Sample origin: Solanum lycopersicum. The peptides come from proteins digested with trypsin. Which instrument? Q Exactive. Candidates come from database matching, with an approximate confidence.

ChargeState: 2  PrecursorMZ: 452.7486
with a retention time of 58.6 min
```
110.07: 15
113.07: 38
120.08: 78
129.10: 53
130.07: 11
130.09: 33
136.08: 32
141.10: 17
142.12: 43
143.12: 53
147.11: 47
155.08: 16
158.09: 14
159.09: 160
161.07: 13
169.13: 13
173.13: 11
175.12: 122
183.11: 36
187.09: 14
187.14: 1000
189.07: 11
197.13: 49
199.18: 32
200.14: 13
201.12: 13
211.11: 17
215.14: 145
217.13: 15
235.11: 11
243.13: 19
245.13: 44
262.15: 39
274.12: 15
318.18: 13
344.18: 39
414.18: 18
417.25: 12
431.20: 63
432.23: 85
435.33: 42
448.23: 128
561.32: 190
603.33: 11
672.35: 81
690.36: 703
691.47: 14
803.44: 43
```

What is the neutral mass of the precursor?
(m/z − 1.00728) × 2 = 903.483 Da.

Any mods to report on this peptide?
No, nothing to report.

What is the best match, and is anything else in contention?
TIEIWSR, 99%

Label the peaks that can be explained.
y1-NH3 at 158.09, Imm-W at 159.09, y1 at 175.12, a2 at 187.14, b2-H2O at 197.13, b2 at 215.14, internal IE at 243.13, y2-NH3 at 245.13, y2 at 262.15, internal WS at 274.12, b3 at 344.18, y3-NH3 at 431.20, y3 at 448.23, y4 at 561.32, y5-H2O at 672.35, y5 at 690.36, y6 at 803.44

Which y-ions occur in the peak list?
y1, y2, y3, y4, y5 and y6.

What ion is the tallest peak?
The peak at m/z 187.14 is a2: the first 2 residues (TI), charge 1+, minus CO.

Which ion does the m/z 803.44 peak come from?
m/z 803.44 is due to y6, that is, the last 6 residues (IEIWSR), charge 1+.